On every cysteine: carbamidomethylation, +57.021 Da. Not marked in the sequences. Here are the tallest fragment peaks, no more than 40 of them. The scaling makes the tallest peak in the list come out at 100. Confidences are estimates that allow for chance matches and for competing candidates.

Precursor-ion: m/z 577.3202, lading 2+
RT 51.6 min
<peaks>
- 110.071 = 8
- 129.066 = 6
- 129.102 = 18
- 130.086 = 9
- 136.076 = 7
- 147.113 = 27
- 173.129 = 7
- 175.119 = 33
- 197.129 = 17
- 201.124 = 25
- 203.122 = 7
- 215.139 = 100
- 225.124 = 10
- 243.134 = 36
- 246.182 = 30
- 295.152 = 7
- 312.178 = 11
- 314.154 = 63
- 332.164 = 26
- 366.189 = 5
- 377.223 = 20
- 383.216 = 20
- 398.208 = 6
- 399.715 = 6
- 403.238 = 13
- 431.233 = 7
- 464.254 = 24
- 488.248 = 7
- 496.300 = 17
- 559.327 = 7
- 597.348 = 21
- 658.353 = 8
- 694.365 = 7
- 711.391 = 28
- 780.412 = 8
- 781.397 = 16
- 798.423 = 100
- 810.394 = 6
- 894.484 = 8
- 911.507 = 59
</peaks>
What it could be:
  EIISNTLAHR (high)
Chemical formula: C49H84N16O16; Calculated monoisotopic mass: 1152.6251 Da; Error: +0.6 ppm; Backbone bonds with an ion: 8 of 9; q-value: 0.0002; Source protein: Divergent AAA domain protein (HMPREF0397_0771, D5RC36); Residues: 288-297; Organism: Fusobacterium nucleatum; Order not shown by the fragments: E1-I2
Ions assigned: 175.12: y1, 312.18: y2, 383.22: y3, 496.30: y4, 597.35: y5, 711.39: y6, 798.42: y7, 399.72: y7++, 911.51: y8, 243.13: b2, 295.15: y2-NH3, 366.19: y3-NH3, 694.37: y6-NH3, 780.41: y7-H2O, 781.40: y7-NH3, 894.48: y8-NH3, 225.12: b2-H2O, 215.14: a2, 173.13: internal IS-CO, 201.12: internal IS, 110.07: imm. H

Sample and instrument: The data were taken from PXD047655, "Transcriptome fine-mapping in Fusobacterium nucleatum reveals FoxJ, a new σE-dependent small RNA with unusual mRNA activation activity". Species: Fusobacterium nucleatum subsp. nucleatum ATCC 23726. Conditions of this sample: strain: ATCC 23726; material: cells; genome: NZ_CP028109.1. Enzymatic digestion was performed using trypsin. The fragmentation method was HCD, and the measurements were made on Orbitrap Fusion.